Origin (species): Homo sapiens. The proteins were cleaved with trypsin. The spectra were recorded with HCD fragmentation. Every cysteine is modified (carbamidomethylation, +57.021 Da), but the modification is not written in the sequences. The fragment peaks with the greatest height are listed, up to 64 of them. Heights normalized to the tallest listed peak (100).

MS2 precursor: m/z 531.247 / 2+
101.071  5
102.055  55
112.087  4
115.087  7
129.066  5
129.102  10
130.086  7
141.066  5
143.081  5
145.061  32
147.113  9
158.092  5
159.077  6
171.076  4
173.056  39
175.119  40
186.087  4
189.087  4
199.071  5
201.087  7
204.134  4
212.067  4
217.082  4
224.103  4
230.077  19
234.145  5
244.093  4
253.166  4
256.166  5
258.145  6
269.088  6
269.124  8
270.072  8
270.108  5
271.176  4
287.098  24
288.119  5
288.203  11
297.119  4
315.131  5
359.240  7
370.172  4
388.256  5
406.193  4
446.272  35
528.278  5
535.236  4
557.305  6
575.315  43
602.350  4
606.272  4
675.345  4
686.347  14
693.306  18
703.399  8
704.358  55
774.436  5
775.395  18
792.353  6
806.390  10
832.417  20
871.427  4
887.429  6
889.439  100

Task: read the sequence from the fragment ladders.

Neutral precursor mass: 1060.479 Da, from m/z 531.247 at charge 2+.

y ladder, read from the C-terminal end, beginning with water plus a proton (19.018):
y1 175.119: +156.101 = R
y2 288.203: +113.084 = L/I
y3 359.240: +71.037 = A
y4 446.272: +87.032 = S
y5 575.315: +129.043 = E
y6 704.358: +129.043 = E
y7 775.395: +71.037 = A
y8 832.417: +57.022 = G
y9 889.439: +57.022 = G
The last y ion falls 172.05 short of MH+, which corresponds to maybe D + G; order not shown

b ions, from the N-terminus, starting at a proton (1.007):
b ion 173.056: +172.049 = maybe D + G; order not shown
b ion 230.077: +57.021 = G
b ion 287.098: +57.021 = G

Partial sequence: <gap 172.049>GGAEESALR. Any L could be I.

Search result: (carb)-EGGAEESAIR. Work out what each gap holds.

172.049: (carb)-E, 172.048 by calculation
Whole peptide: calculated 1060.479 Da, measured 1060.479.

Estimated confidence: almost certain
What each peak is: 175.119 y1 | 288.203 y2 | 359.240 y3 | 446.272 y4 | 575.315 y5 | 704.358 y6 | 775.395 y7 | 832.417 y8 | 889.439 y9 | 173.056 b1 | 230.077 b2 | 287.098 b3 | 158.092 y1-NH3 | 271.176 y2-NH3 | 557.305 y5-H2O | 686.347 y6-H2O | 871.427 y9-H2O | 212.067 b2-H2O | 269.088 b3-H2O | 145.061 a1 | 101.071 int(GA-CO) | 129.066 int(GA) | 141.066 int(SA-H2O) | 159.077 int(SA) | 186.087 int(GGA) | 189.087 int(ES-CO) | 199.071 int(ES-H2O) | 201.087 int(AE) | 217.082 int(ES) | 270.108 int(ESA-H2O) | 288.119 int(ESA) | 315.131 int(GGAE) | 102.055 immonium E | 112.087 immonium R-NH3